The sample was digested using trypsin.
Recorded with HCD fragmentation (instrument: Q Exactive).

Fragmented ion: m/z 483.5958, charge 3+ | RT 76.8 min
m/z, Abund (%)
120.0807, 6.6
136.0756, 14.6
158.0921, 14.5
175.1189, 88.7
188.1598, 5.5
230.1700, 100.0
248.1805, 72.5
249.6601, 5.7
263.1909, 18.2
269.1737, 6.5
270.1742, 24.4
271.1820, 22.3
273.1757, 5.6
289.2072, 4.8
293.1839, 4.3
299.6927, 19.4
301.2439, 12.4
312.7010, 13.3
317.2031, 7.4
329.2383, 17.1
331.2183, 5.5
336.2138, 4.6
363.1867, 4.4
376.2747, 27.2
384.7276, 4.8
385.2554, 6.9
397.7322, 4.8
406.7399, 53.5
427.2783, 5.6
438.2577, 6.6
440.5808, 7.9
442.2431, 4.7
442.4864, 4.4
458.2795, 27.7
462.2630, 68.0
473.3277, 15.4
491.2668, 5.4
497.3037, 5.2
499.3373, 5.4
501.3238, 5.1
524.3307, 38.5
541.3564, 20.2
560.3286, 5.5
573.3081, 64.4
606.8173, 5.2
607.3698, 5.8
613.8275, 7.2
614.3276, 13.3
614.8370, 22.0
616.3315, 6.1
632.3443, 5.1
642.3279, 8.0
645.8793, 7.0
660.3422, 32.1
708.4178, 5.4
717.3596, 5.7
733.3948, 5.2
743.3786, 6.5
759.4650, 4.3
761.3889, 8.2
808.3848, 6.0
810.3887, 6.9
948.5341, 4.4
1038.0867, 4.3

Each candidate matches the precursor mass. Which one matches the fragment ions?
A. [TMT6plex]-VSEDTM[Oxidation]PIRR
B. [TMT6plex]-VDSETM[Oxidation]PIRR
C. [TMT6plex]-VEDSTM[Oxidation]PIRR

Which one? C, [TMT6plex]-VEDSTM[Oxidation]PIRR. Matching b and y ions: 7 for A, 7 for B and 9 for C.

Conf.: 0.99
Assignments: 158.0921 [y1-NH3] | 175.1189 [y1] | 230.1700 [cleaved tag] | 271.1820 [y4++] | 301.2439 [a1] | 329.2383 [b1] | 331.2183 [y2] | 427.2783 [y3-NH3] | 458.2795 [b2] | 462.2630 [p-CH4SO+++] | 524.3307 [y4-NH3] | 541.3564 [y4] | 573.3081 [b3] | 632.3443 [a4] | 642.3279 [b4-H2O] | 660.3422 [b4] | 733.3948 [a5] | 743.3786 [b5-H2O] | 761.3889 [b5]